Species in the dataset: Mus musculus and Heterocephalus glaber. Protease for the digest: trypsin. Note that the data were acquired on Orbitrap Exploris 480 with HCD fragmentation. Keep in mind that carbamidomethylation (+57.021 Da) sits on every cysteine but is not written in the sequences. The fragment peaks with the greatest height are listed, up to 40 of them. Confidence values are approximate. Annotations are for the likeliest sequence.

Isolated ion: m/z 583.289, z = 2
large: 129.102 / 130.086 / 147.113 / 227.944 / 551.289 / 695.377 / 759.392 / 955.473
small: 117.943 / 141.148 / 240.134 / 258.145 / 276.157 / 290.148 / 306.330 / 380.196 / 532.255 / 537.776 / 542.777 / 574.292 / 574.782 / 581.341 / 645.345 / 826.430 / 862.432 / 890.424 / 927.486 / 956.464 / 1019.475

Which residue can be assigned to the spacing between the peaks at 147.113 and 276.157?
That is a gap of 129.044, so it matches glutamate (E) (residue mass 129.043).

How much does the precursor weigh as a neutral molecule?
1164.563 Da, found by subtracting 1.00728 from the m/z and multiplying the difference by 2.

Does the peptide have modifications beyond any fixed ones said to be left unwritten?
Yes, this peptide carries oxidation on M1.

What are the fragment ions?
551.29 (p-CH4SO 2+); 129.10 (y1-H2O); 955.47 (b8-CH4SO); 147.11 (y1); 759.39 (b6); 130.09 (y1-NH3); 890.42 (b7); 826.43 (b7-CH4SO); 862.43 (y7); 258.15 (y2-H2O); 380.20 (b6 2+); 532.26 (b4); 645.35 (b5); 276.16 (y2); 581.34 (b5-CH4SO); 1019.48 (b8); 574.29 (p-H2O 2+); 574.78 (p-NH3 2+)

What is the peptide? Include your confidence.
- M[+15.9949]RDILNMEK - 99%

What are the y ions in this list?
y1, y2 and y7.

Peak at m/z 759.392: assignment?
Ion b6 is the peak at m/z 759.392: the first 6 residues (MRDILN), charge 1+.

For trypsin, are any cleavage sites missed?
1 found, after R2.